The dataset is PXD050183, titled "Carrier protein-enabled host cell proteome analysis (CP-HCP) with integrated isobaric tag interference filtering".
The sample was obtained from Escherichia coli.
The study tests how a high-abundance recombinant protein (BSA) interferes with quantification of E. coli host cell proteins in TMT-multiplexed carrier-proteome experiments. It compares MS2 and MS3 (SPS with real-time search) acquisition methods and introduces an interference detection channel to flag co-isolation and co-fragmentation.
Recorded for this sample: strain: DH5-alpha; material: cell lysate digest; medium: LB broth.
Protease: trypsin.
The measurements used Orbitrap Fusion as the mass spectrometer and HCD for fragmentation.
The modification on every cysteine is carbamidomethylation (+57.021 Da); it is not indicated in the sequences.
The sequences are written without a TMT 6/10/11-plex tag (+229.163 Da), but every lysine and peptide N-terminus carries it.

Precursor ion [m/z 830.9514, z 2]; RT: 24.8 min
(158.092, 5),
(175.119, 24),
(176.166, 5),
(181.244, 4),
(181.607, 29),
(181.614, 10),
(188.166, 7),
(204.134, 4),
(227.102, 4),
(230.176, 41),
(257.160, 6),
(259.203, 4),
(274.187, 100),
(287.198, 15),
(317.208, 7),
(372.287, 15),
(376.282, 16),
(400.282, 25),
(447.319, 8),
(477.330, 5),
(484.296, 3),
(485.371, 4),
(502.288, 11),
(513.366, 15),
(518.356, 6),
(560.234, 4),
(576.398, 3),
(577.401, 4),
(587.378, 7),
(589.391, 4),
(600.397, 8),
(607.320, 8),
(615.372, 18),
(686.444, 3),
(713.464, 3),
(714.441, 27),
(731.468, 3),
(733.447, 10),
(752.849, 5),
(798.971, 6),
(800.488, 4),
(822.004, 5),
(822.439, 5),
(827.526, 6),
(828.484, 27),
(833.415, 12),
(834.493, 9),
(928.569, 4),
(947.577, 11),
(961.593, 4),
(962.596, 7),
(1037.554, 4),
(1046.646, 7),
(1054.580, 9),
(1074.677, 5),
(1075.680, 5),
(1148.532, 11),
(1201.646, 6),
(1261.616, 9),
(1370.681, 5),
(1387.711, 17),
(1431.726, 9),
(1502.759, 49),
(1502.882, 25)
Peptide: GIISNNPEFADVR
Probability: 0.99
Precursor mass error: +6.0 ppm
Share of listed intensity explained: 48%
Bonds covered: 9 of 12
Source protein: Lactaldehyde reductase (fucO, P0A9S2)
Location: 107-119
Neutral mass: 1659.888 Da
Specificity: one end was not made by the enzyme
Peaks accounted for:
(158.092, 5) (y1-NH3),
(175.119, 24) (y1),
(176.166, 5) (unassigned),
(181.244, 4) (unassigned),
(181.607, 29) (unassigned),
(181.614, 10) (unassigned),
(188.166, 7) (unassigned),
(204.134, 4) (unassigned),
(227.102, 4) (internal PE),
(230.176, 41) (unassigned),
(257.160, 6) (y2-NH3),
(259.203, 4) (unassigned),
(274.187, 100) (y2),
(287.198, 15) (unassigned),
(317.208, 7) (unassigned),
(372.287, 15) (a2),
(376.282, 16) (unassigned),
(400.282, 25) (b2),
(447.319, 8) (unassigned),
(477.330, 5) (unassigned),
(484.296, 3) (unassigned),
(485.371, 4) (a3),
(502.288, 11) (unassigned),
(513.366, 15) (b3),
(518.356, 6) (unassigned),
(560.234, 4) (internal PEFAD),
(576.398, 3) (unassigned),
(577.401, 4) (unassigned),
(587.378, 7) (unassigned),
(589.391, 4) (unassigned),
(600.397, 8) (b4),
(607.320, 8) (y5),
(615.372, 18) (unassigned),
(686.444, 3) (a5),
(713.464, 3) (unassigned),
(714.441, 27) (b5),
(731.468, 3) (unassigned),
(733.447, 10) (unassigned),
(752.849, 5) (unassigned),
(798.971, 6) (unassigned),
(800.488, 4) (a6),
(822.004, 5) (unassigned),
(822.439, 5) (precursor-NH3²⁺),
(827.526, 6) (unassigned),
(828.484, 27) (b6),
(833.415, 12) (y7),
(834.493, 9) (unassigned),
(928.569, 4) (unassigned),
(947.577, 11) (unassigned),
(961.593, 4) (unassigned),
(962.596, 7) (unassigned),
(1037.554, 4) (b8-NH3),
(1046.646, 7) (unassigned),
(1054.580, 9) (b8),
(1074.677, 5) (unassigned),
(1075.680, 5) (unassigned),
(1148.532, 11) (y10),
(1201.646, 6) (b9),
(1261.616, 9) (y11),
(1370.681, 5) (b11-NH3),
(1387.711, 17) (b11),
(1431.726, 9) (unassigned),
(1502.759, 49) (unassigned),
(1502.882, 25) (unassigned)